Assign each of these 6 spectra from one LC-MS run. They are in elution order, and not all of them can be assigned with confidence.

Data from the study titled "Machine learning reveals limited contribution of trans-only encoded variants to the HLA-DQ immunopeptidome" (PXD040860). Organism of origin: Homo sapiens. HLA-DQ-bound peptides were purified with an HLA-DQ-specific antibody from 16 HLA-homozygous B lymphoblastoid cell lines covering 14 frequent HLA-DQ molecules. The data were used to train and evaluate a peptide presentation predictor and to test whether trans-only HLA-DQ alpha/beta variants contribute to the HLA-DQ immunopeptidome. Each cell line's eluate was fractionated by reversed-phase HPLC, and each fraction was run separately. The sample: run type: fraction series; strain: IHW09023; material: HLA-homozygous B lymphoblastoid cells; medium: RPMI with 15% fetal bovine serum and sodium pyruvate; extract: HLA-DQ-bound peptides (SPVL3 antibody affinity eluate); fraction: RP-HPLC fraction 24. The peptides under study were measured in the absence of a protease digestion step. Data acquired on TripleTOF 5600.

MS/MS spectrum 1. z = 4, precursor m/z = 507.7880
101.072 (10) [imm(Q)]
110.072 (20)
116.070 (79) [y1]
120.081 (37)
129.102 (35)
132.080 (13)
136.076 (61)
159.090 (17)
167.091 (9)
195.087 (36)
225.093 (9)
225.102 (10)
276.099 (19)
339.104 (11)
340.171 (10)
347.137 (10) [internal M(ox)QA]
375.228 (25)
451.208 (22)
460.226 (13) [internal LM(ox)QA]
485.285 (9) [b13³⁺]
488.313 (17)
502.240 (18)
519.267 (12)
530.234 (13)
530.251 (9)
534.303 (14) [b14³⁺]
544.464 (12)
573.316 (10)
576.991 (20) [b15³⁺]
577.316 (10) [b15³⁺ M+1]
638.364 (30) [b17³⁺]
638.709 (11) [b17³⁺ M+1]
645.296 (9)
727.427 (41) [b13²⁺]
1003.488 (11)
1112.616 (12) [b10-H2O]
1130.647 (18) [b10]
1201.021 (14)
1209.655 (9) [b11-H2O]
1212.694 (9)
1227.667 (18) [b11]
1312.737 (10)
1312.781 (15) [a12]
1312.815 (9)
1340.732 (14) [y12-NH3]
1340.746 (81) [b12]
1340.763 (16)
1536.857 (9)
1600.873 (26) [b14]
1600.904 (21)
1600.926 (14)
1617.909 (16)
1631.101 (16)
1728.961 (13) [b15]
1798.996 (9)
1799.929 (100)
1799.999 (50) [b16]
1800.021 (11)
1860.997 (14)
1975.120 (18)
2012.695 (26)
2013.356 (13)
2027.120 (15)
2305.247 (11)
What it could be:
- KPVSKMRMATPLLM(ox)QALP - 0.90
Bonds covered: 8 of 17 | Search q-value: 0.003 | Organism: Homo sapiens | Neutral mass: 2027.123 Da

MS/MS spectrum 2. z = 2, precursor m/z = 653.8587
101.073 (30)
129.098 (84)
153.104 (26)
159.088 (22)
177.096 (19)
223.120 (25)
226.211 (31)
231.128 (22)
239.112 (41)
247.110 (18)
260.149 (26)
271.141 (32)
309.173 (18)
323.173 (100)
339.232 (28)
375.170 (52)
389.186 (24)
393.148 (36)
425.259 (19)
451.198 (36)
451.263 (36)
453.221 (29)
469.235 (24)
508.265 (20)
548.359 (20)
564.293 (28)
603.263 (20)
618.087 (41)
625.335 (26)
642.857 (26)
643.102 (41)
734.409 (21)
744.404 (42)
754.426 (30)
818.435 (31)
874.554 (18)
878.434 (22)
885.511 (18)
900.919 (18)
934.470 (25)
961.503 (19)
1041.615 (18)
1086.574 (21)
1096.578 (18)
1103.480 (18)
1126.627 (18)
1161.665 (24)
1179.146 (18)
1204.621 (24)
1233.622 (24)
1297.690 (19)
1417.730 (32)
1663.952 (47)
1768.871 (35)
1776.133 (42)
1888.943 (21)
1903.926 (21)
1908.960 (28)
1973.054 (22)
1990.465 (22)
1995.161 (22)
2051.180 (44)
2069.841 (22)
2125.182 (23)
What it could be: not identified
Neutral mass: 1305.703 Da

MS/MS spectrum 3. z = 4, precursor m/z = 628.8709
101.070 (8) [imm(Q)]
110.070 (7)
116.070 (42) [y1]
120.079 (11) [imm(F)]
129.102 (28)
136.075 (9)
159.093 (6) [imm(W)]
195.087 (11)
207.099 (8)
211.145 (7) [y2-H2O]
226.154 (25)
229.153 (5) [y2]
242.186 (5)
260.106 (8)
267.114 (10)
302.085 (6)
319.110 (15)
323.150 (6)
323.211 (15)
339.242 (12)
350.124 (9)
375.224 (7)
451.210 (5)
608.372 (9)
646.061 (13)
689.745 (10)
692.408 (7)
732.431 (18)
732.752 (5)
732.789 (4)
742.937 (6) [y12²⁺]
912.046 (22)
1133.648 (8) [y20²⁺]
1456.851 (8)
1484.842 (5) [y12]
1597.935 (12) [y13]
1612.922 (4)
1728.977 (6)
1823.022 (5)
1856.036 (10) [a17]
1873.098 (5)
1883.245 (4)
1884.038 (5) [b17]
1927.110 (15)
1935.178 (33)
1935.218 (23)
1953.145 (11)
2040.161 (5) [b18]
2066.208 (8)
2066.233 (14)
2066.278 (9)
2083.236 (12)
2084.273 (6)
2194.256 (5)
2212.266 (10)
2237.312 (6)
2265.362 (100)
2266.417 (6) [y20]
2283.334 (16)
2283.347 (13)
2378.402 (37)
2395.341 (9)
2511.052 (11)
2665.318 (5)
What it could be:
- MDVKVITGALQCLIWVLRFPLP - 0.60
Neutral mass: 2511.454 Da

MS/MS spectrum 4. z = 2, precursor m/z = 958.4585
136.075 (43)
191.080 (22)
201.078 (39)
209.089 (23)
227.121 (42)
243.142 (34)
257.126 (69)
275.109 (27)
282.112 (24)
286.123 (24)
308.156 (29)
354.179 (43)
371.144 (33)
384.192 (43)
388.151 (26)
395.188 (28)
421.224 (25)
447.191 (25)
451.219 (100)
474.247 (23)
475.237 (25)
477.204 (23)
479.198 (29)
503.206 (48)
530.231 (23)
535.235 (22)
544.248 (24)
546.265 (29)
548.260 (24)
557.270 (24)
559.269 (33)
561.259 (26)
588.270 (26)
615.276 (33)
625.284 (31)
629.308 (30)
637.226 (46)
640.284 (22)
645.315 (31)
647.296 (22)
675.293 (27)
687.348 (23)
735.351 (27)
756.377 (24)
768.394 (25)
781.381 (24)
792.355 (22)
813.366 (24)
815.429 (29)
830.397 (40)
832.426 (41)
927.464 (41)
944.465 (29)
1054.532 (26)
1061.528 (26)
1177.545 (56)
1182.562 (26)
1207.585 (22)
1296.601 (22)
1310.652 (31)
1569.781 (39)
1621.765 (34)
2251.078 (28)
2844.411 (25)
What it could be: unidentified
Neutral mass: 1914.902 Da

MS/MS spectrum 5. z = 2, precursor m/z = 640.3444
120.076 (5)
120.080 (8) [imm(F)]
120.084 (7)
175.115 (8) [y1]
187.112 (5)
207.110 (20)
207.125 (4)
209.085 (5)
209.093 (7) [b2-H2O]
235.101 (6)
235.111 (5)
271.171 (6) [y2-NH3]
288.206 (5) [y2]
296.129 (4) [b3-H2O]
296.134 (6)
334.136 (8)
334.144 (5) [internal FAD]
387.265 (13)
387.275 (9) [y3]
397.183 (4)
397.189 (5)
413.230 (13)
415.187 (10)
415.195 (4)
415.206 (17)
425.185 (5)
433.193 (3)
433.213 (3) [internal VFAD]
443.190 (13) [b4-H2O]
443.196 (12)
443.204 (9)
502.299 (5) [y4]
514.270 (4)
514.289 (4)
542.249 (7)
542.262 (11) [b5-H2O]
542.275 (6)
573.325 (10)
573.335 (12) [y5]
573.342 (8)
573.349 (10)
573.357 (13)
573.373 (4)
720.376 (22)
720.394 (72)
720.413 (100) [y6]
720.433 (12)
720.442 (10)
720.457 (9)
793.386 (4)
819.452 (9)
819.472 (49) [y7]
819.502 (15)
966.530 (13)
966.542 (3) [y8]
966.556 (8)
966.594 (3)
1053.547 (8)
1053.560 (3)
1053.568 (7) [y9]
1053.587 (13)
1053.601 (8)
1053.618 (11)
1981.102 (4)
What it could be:
- EPSFVFADVIR - 0.99
Bonds covered: 9 of 10 | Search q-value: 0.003 | Organism: Homo sapiens | Neutral mass: 1278.674 Da

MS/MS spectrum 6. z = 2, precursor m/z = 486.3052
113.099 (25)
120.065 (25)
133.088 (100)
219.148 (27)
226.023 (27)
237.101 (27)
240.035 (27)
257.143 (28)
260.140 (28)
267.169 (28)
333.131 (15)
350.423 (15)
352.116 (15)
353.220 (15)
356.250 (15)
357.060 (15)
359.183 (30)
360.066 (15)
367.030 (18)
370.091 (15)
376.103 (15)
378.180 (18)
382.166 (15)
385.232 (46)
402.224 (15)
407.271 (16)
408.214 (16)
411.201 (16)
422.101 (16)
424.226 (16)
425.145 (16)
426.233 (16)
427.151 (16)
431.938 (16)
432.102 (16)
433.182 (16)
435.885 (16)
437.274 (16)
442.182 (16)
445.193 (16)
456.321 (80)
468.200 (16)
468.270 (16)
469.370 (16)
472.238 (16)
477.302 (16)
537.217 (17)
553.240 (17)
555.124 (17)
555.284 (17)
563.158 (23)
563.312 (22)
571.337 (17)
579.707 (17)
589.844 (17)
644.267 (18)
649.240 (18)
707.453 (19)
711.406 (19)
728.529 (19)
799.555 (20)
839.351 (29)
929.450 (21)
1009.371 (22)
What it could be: none found
Neutral mass: 970.596 Da